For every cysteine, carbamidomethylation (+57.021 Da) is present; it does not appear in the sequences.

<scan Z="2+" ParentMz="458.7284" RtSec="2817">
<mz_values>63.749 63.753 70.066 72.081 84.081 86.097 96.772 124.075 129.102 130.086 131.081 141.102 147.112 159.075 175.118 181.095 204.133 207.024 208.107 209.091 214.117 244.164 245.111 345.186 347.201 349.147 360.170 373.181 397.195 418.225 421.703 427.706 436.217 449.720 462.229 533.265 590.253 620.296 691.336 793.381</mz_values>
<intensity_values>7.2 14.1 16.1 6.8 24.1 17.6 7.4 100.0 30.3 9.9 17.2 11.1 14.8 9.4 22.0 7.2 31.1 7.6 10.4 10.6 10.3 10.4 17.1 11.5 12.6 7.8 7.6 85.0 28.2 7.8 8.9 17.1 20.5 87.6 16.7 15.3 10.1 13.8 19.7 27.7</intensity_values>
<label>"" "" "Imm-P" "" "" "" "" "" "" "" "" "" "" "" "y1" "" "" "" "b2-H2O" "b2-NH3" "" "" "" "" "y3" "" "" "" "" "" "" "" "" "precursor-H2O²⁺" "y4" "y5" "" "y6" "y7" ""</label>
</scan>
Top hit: QPASADTAR
Confidence: very high, 99%
Chemical formula: C36H61N13O15
Precursor error: +1.4 ppm
Explained intensity: 28%
Backbone bonds with an ion: 6 of 8
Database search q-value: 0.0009
Precursor neutral mass: 915.442 Da
Order taken from the database: Q1-P2, T7-A8

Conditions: Recorded for this sample: organism: Synechococcus; treatment: cyanophage infection. The digesting enzyme was trypsin. Note that the data were acquired on Q Exactive with HCD fragmentation.